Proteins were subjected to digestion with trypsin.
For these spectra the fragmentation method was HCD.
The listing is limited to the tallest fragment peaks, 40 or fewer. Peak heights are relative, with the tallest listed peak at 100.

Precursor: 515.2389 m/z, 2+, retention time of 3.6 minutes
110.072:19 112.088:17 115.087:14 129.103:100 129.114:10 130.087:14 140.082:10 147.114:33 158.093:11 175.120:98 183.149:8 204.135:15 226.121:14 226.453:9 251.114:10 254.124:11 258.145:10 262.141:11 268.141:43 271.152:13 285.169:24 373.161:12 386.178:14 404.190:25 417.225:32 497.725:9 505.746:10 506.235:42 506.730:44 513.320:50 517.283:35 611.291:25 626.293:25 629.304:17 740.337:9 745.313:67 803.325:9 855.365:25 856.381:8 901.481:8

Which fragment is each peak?
m/z 175.120: y1 +R
m/z 404.190: y3 +ND
m/z 745.313: y6 +PED
m/z 373.161: y6 2+
m/z 285.169: b2 +QR
m/z 626.293: b5 +PED
m/z 740.337: b6 +N
m/z 855.365: b7 +D
m/z 158.093: y1-NH3
m/z 386.178: y3-H2O
m/z 268.141: b2-NH3
m/z 506.235: precursor-H2O 2+
m/z 506.730: precursor-NH3 2+
m/z 112.088: immonium R-NH3
m/z 129.114: immonium R

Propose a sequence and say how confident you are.
QRPEDNDR, probable, 85%